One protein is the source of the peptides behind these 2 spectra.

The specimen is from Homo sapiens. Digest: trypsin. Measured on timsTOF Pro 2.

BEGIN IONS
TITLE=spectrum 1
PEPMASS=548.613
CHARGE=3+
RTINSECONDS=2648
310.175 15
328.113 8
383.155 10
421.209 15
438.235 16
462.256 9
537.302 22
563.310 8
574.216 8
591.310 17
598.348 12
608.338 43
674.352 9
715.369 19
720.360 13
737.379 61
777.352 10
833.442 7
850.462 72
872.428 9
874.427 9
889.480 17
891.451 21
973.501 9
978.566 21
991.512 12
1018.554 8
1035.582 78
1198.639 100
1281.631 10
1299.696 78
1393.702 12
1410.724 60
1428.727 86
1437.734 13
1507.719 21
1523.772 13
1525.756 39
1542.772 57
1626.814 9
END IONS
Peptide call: TNETYGKLEAVQYK
Conf.: very high, 99%
Peaks accounted for:
310.175 → y2
438.235 → y3
537.302 → y4
608.338 → y5
737.379 → y6
850.462 → y7
978.566 → y8
1035.582 → y9
1198.639 → y10
1299.696 → y11
1428.727 → y12
1542.772 → y13
421.209 → y3-NH3
591.310 → y5-NH3
720.360 → y6-NH3
833.442 → y7-NH3
1018.554 → y9-NH3
1410.724 → y12-H2O
1525.756 → y13-NH3
328.113 → b3-NH3

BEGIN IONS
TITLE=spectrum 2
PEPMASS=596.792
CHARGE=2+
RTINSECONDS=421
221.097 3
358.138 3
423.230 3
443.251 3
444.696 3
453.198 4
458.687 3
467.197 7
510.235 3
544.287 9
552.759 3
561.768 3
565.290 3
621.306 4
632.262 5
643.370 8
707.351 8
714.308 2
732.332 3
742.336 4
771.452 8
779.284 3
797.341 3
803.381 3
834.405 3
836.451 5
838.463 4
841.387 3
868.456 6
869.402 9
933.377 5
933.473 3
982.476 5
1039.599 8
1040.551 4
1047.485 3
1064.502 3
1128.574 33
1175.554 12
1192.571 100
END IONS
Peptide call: AGDNKYM(ox)HLK
Conf.: very high, 99%
Peaks accounted for:
544.287 → y4
707.351 → y5
1064.502 → y8
358.138 → b4
933.377 → b8
467.197 → b8^2
1047.485 → y8-NH3
552.759 → y9-NH3^2
632.262 → b6-NH3
779.284 → b7-NH3
458.687 → b8-NH3^2
1192.571 → precursor

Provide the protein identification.
Cystatin-A (CSTA, P01040).

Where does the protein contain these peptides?
TNETYGKLEAVQYK (31-44), AGDNKYMHLK (59-68).

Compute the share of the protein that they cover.
24% of the protein: 24 of 98 residues.